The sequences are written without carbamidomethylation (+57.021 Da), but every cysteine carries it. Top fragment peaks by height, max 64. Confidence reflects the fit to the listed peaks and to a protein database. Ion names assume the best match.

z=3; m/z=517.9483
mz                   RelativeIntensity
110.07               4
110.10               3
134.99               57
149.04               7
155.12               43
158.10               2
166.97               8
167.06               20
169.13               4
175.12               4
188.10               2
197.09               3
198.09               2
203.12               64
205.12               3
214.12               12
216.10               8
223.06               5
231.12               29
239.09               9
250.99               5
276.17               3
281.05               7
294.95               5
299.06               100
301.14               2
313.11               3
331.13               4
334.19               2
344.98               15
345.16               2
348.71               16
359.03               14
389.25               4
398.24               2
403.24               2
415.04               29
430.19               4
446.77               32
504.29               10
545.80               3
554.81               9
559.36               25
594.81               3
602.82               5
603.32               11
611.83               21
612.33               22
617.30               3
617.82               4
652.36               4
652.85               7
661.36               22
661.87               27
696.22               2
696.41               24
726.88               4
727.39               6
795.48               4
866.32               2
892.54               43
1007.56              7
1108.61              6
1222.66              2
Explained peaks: 175.12 y1 | 276.17 y2 | 389.25 y3 | 559.36 y5 | 696.41 y6 | 348.71 y6 2+ | 795.48 y7 | 398.24 y7 2+ | 892.54 y8 | 446.77 y8 2+ | 1007.56 y9 | 504.29 y9 2+ | 1108.61 y10 | 554.81 y10 2+ | 1222.66 y11 | 611.83 y11 2+ | 661.36 y12 2+ | 726.88 y13 2+ | 231.12 b2 | 545.80 y10-H2O 2+ | 602.82 y11-H2O 2+ | 603.32 y11-NH3 2+ | 652.36 y12-H2O 2+ | 652.85 y12-NH3 2+ | 203.12 a2 | 188.10 internal-NT-CO | 198.09 internal-NT-H2O | 214.12 internal-VN | 216.10 internal-NT | 313.11 internal-NTD-H2O | 331.13 internal-NTD | 334.19 internal-PVH | 345.16 internal-MVN | 430.19 internal-VNTD | 110.07 imm. H | 612.33 y11 2+ M+1 | 661.87 y12 2+ M+1 | 727.39 y13 2+ M+1
Likeliest peptide: VMVNTDPVHGLLTR (prob. 99%)
Formula: C67H114N20O20S
Cleavages seen: 12 of 13
Protein match: KN motif and ankyrin repeat domain-containing protein 4 (KANK4, Q5T7N3)
Residues: 412-425
Species: Homo sapiens
Order not fixed by the main ion series: G10-L11

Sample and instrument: The origin of the sample is Homo sapiens. Precursor fragmentation: HCD.